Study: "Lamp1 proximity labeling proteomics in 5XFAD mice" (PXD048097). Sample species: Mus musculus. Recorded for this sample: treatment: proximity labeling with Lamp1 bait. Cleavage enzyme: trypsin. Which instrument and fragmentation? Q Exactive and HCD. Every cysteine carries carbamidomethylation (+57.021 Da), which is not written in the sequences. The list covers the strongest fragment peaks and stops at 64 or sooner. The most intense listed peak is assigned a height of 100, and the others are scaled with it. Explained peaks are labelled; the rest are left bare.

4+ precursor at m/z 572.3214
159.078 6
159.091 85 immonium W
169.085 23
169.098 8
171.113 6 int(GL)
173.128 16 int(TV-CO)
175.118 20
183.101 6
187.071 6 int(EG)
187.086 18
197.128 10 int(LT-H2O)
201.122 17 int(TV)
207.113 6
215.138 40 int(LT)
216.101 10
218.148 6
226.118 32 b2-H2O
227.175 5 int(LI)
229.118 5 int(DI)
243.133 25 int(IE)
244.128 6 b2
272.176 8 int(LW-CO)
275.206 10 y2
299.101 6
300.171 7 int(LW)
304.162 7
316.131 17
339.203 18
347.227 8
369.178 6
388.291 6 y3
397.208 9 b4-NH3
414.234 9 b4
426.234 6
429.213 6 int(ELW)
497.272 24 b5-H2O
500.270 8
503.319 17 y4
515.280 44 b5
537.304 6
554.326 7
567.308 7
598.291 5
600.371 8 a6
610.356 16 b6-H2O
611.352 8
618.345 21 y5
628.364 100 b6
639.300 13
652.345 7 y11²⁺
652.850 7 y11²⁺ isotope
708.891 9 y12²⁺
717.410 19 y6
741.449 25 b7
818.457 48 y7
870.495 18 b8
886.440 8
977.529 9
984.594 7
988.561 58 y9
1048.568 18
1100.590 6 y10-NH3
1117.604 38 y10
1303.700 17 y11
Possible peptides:
1. KN[+0.9840]GLTLIELWEGLTVDDIKK: 0.98
Mods: deamidation on N2 | Chemical formula: C104H172N24O33 | Calculated monoisotopic mass: 2285.2519 Da | Precursor error: +2.0 ppm | Cleavages seen: 15 of 19 | Protein match: Succinyl-CoA:3-ketoacid coenzyme A transferase 1, mitochondrial (Oxct1, Q9D0K2) | Residues: 481-500 | Organism: Mus musculus